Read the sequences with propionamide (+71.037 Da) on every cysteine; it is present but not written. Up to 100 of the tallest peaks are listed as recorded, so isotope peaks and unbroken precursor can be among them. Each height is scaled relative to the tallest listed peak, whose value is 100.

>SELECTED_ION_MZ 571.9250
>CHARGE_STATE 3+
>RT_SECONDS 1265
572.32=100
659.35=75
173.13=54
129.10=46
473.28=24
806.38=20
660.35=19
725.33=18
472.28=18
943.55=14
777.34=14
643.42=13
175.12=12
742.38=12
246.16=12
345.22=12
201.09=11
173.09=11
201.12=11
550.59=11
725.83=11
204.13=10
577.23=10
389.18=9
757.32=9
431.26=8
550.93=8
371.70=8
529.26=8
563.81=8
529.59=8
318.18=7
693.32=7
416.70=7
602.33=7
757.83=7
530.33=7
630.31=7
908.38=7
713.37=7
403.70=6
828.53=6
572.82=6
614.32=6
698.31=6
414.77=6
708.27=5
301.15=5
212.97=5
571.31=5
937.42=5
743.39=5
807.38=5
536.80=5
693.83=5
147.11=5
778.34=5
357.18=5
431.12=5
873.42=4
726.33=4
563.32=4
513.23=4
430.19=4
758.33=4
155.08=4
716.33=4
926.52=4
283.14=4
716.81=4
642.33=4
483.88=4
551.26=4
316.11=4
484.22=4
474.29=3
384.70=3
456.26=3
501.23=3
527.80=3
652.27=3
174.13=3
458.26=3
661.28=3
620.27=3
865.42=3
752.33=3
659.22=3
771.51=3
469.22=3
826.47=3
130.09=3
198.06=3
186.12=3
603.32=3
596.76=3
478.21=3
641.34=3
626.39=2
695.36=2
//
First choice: SLKEGDM[+15.9949]MM[+15.9949]GEQVAR
Probability: 99%
Modified residues: oxidation on M7 and oxidation on M9
Formula: C67H116N20O26S3
Calculated monoisotopic mass: 1712.7532 Da
Error: -0.0 ppm
Explained intensity: 48%
Bond coverage: 11 of 14
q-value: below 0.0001
Protein match: Prostaglandin reductase 1 (PTGR1, Q3SZJ4)
Protein positions: 56-70
Organism: Bos taurus
Matched peaks:
175.12 → y1
246.16 → y2
345.22 → y3
473.28 → y4
602.33 → y5
659.35 → y6
806.38 → y7
403.70 → y7++
937.42 → y8
469.22 → y8++
757.32 → y13++
201.12 → b2
458.26 → b4
630.31 → b6
777.34 → b7
389.18 → b7++
908.38 → b8
456.26 → y4-NH3
641.34 → y6-H2O
642.33 → y6-NH3
742.38 → y7-CH4SO
371.70 → y7-CH4SO++
873.42 → y8-CH4SO
725.33 → y13-CH4SO++
173.13 → a2
550.59 → p-CH4SO+++
357.18 → int. EQV
430.19 → int. KEGD
174.13 → a2 isotope
474.29 → y4 isotope
550.93 → p-CH4SO+++ isotope
551.26 → p-CH4SO+++ 2nd isotope
660.35 → y6 isotope
725.83 → y13-CH4SO++ isotope
726.33 → y13-CH4SO++ 2nd isotope
743.39 → y7-CH4SO isotope
757.83 → y13++ isotope
778.34 → b7 isotope
807.38 → y7 isotope

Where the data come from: Source organism: Bos taurus. Sample conditions: strain: German Holstein; material: kidney cortex and medulla; medium: total mixed ration, 15% crude protein. The enzyme used for digestion was trypsin. MS/MS acquired on Q Exactive HF.